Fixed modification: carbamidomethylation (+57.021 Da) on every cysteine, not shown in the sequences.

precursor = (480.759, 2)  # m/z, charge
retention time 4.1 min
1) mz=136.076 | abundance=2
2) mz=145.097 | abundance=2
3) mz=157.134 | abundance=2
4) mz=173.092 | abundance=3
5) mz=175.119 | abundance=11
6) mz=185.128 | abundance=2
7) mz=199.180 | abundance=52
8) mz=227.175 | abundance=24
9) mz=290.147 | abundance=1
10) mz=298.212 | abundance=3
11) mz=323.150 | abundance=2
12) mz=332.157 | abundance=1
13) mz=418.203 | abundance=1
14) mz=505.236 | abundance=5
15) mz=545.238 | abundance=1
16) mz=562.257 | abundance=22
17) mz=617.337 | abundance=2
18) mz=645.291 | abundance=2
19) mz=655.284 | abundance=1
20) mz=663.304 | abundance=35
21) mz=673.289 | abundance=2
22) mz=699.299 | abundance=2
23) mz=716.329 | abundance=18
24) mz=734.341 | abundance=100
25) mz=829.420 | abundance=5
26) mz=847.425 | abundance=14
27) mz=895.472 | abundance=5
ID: LLATGSQDR, 0.99
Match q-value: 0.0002
Explained peaks: 175.119 (y1) | 290.147 (y2) | 418.203 (y3) | 505.236 (y4) | 562.257 (y5) | 663.304 (y6) | 332.157 (y6²⁺) | 734.341 (y7) | 847.425 (y8) | 227.175 (b2) | 298.212 (b3) | 645.291 (y6-H2O) | 323.150 (y6-H2O²⁺) | 716.329 (y7-H2O) | 829.420 (y8-H2O) | 199.180 (a2) | 145.097 (internal AT-CO) | 157.134 (internal LA-CO) | 173.092 (internal AT) | 185.128 (internal LA)

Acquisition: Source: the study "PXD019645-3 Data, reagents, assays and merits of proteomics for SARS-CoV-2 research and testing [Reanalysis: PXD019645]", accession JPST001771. Experimental condition: material: cells. For digestion, trypsin was used. Measurements were performed with Orbitrap Fusion Lumos as the instrument.